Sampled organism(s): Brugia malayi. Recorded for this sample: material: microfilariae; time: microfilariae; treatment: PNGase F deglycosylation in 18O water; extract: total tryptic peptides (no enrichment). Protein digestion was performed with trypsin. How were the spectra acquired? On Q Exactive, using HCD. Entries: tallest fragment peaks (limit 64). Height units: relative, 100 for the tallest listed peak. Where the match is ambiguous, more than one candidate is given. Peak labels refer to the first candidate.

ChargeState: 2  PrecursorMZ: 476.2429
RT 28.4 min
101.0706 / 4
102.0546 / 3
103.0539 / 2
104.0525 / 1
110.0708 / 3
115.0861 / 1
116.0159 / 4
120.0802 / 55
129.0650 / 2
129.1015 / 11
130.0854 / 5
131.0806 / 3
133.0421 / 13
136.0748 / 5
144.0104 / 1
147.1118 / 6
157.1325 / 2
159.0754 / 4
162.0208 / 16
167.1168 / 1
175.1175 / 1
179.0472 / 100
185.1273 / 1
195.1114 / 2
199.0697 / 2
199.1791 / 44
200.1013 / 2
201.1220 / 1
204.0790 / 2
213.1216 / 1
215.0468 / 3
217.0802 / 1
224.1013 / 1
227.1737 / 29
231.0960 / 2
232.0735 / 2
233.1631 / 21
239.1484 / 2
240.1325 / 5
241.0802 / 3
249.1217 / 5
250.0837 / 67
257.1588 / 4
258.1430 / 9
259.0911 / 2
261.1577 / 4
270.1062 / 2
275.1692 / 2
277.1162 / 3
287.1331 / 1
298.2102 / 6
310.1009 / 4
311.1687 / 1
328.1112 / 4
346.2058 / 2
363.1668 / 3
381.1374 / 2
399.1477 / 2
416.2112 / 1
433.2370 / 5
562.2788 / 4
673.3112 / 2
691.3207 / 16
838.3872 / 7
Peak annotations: 147.1118 (y1 +K), 275.1692 (y2 +Q), 346.2058 (y3 +A), 433.2370 (y4 +S), 562.2788 (y5 +E), 691.3207 (y6 +E), 838.3872 (y7 +F), 261.1577 (b2 +LF), 129.1015 (y1-H2O), 130.0854 (y1-NH3), 257.1588 (y2-H2O), 258.1430 (y2-NH3), 416.2112 (y4-NH3), 673.3112 (y6-H2O), 233.1631 (a2), 287.1331 (SAQ internal), 101.0706 (Q immonium), 102.0546 (E immonium), 120.0802 (F immonium)
Call: LFEESAQK
Estimated probability: 99%
Calculated monoisotopic mass: 950.4709 Da
Share of listed intensity explained: 31%
Bonds covered: 7 of 7
From protein: Elongation factor Tu, mitochondrial (Bma-tufm-1, A0A4E9F3W6)
Species: Brugia malayi
Neutral mass: 950.471 Da
Residues the ladder does not order: none